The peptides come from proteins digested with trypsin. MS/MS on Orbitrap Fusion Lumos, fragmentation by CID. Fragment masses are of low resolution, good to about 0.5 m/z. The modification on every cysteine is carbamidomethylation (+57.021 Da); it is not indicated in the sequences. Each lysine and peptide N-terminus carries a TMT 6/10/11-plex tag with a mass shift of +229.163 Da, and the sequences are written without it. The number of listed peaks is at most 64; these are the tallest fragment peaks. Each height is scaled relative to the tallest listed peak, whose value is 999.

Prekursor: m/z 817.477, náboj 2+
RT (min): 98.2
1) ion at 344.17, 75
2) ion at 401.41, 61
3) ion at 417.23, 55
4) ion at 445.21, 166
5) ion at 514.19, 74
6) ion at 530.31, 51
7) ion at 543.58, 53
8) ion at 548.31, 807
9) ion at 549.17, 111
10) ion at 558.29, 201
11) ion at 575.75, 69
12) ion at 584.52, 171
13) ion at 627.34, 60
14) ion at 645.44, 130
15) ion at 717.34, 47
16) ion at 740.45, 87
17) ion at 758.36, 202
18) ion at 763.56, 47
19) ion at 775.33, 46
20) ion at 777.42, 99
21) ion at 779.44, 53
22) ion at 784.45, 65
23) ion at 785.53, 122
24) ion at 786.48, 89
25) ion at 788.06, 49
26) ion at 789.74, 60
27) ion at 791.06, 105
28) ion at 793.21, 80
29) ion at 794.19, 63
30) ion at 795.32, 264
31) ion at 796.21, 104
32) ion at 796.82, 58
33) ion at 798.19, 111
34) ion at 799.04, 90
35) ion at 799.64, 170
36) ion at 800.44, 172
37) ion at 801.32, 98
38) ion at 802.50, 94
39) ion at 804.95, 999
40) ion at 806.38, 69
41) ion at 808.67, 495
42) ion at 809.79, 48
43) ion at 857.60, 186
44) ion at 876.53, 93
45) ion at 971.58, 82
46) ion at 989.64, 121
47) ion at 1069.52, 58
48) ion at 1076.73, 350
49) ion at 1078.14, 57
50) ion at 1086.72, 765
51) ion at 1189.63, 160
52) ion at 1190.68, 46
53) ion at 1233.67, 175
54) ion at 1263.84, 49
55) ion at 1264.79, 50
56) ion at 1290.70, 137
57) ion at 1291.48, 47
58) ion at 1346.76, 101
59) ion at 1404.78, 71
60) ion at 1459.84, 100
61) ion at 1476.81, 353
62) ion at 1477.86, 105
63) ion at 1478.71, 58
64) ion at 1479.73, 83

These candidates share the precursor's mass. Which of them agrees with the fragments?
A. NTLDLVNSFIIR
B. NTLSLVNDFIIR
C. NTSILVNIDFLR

B: NTLSLVNDFIIR. Looking at matched b and y ions, we get 14 for A, 19 for B and 13 for C.

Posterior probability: 99%
Peak labels: y4 548.31, b8 1086.72, precursor-H2O++ 808.67, y9 1076.73, b5 758.36, b3 558.29, b6 857.60, b9 1233.67, b2 445.21, y10 1189.63, y11 1290.70, b4 645.44, y8 989.64, y4 iso1 549.17, b10 1346.76, b11 1459.84, y6 777.42, y7 876.53, b5-H2O 740.45, b7 971.58, b1 344.17, y3 401.41, b4-H2O 627.34, b8-NH3 1069.52, a2 417.23, y10 iso1 1190.68